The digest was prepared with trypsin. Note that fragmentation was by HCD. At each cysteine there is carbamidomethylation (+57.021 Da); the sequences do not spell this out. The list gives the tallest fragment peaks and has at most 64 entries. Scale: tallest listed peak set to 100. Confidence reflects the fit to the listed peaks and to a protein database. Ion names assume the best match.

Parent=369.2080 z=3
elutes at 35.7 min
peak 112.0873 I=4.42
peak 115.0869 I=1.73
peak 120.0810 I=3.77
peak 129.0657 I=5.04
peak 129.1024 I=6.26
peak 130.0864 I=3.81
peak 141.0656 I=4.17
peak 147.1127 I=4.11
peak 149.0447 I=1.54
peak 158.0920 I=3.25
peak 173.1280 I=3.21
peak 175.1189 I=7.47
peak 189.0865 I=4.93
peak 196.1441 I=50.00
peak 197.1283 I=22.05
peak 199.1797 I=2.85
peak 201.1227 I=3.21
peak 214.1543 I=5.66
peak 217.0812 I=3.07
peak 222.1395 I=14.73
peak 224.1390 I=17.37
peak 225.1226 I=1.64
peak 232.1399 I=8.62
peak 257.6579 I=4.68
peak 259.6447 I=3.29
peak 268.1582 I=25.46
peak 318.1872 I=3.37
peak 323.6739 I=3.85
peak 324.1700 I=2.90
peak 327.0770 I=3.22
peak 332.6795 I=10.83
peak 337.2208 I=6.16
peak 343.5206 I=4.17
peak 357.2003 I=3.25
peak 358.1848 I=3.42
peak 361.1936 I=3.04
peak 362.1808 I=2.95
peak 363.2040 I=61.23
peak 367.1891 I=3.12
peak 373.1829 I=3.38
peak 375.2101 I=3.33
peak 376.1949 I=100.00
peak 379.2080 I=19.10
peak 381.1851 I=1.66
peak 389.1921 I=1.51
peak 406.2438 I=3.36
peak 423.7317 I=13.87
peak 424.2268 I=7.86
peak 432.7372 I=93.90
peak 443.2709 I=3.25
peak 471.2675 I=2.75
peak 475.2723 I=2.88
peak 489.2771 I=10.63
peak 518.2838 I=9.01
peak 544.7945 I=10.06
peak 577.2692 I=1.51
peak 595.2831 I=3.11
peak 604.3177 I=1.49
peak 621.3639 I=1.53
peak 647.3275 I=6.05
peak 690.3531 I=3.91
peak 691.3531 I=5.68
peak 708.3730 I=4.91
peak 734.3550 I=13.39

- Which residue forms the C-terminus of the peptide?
  R, arginine.

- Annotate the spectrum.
  175.1189 (y1), 232.1399 (y2), 379.2080 (y3), 268.1582 (y4++), 332.6795 (y5++), 376.1949 (y6++), 432.7372 (y7++), 489.2771 (y8++), 158.0920 (y1-NH3), 362.1808 (y3-NH3), 518.2838 (y4-NH3), 259.6447 (y4-NH3++), 647.3275 (y5-NH3), 323.6739 (y5-H2O++), 324.1700 (y5-NH3++), 734.3550 (y6-NH3), 367.1891 (y6-H2O++), 423.7317 (y7-H2O++), 424.2268 (y7-NH3++), 224.1390 (b2-H2O), 225.1226 (b2-NH3), 337.2208 (b3-H2O), 214.1543 (a2), 363.2040 (p-H2O+++), 173.1280 (int(LS-CO)), 189.0865 (int(SE-CO)), 201.1227 (int(LS)), 217.0812 (int(SE)), 373.1829 (int(SER)), 112.0873 (immonium R-NH3), 120.0810 (immonium F)

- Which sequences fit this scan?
  QLLSERFGR [confident, 99%]

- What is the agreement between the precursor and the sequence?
  Calculation gives m/z 369.2086, hence an error of -1.6 ppm.